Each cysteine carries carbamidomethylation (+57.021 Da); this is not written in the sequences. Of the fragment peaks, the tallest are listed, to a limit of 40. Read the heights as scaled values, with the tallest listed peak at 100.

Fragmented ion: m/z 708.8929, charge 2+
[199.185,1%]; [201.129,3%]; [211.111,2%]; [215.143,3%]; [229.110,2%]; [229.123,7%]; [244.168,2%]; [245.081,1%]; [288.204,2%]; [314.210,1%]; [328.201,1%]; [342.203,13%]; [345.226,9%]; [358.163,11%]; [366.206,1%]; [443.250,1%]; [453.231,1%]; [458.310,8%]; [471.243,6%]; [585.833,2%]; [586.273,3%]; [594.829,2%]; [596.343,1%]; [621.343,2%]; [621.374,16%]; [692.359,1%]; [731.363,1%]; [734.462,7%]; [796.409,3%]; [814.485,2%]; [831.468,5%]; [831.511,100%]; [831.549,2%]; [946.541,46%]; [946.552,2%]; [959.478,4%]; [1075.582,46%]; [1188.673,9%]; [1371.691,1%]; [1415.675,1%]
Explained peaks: y(2) +LR = 288.204 | y(3) +G = 345.226 | y(4) +I = 458.310 | y(5) +Y = 621.374 | y(6) +L = 734.462 | y(7) +P = 831.511 | y(8) +D = 946.541 | y(9) +E = 1075.582 | y(10) +L = 1188.673 | b(3) +DLL = 342.203 | b(4) +E = 471.243 | b(5) +D = 586.273 | b(7) +PL = 796.409 | b(8) +Y = 959.478 | y(3)-NH3 = 328.201 | y(7)-NH3 = 814.485 | y(10)-H2O++ = 585.833 | b(2)-H2O = 211.111 | b(4)-H2O = 453.231 | a(3) = 314.210 | a(4) = 443.250 | int(LED) = 358.163
Likeliest peptide: DLLEDPLYIGLR
Assignment confidence: confident, 99%
Chemical formula: C65H105N15O20
Explained intensity: 88%
Bonds covered: 9 of 11
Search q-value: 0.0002
Neutral mass: 1415.771 Da
Order not fixed by the main ion series: D1-L2, L11-R12

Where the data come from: Digested with trypsin. Instrument for these spectra: timsTOF Pro.